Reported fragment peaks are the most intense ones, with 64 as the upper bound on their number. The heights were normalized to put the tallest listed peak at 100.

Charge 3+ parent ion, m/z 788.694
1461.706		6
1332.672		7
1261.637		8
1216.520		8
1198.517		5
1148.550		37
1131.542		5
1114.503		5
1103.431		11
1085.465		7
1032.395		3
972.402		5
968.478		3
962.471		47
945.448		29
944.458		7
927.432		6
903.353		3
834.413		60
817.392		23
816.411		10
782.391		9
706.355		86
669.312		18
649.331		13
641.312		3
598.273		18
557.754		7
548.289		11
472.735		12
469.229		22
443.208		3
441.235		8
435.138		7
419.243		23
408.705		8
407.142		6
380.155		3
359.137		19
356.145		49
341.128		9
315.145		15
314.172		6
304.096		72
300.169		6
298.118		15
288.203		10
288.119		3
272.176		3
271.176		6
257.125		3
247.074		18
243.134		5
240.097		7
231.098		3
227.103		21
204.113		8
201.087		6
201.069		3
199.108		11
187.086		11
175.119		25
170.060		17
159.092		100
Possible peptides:
- MDGMPEEIEALWQQGTEMLR (0.99)
Modifications: none; Calculated monoisotopic mass: 2363.0596 Da; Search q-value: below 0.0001; Protein: Glutamyl-tRNA(Gln) amidotransferase subunit A (gatA, Q5LP80); Residues: 274-293; Protein's organism: Ruegeria pomeroyi; Residues the ladder does not order: M1-D2, P5-I8
Labelled peaks:
159.09,imm(W)
706.36,y6
304.10,b3
834.41,y7
356.15,internal PEE
962.47,y8
1148.55,y9
945.45,y8-NH3
175.12,y1
419.24,y3
817.39,y7-NH3
469.23,internal PEEI
227.10,internal PE
598.27,internal PEEIE
247.07,b2
669.31,internal PEEIEA
315.15,internal WQ
649.33,y5
472.74,y8-H2O^2
199.11,internal PE-CO
548.29,y4
1103.43,b10
288.20,y2
408.71,y7-H2O^2
1261.64,y10
1216.52,b11
944.46,y8-H2O
435.14,b4
1332.67,y11
1461.71,y12
407.14,a4
201.09,internal EA
314.17,internal IEA
300.17,internal LW
271.18,y2-NH3
1198.52,b11-H2O
243.13,internal EI
231.10,internal TE
272.18,internal LW-CO
257.13,internal QQ
903.35,b8
288.12,internal GTE
1032.40,b9

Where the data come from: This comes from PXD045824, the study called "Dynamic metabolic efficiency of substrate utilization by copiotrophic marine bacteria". Species in the dataset: Alteromonas macleodii and Ruegeria pomeroyi DSS-3. The sample: strain: DSS-3; material: cells; medium: acetate. Proteins were cut into peptides with trypsin. Source instrument: Orbitrap Fusion.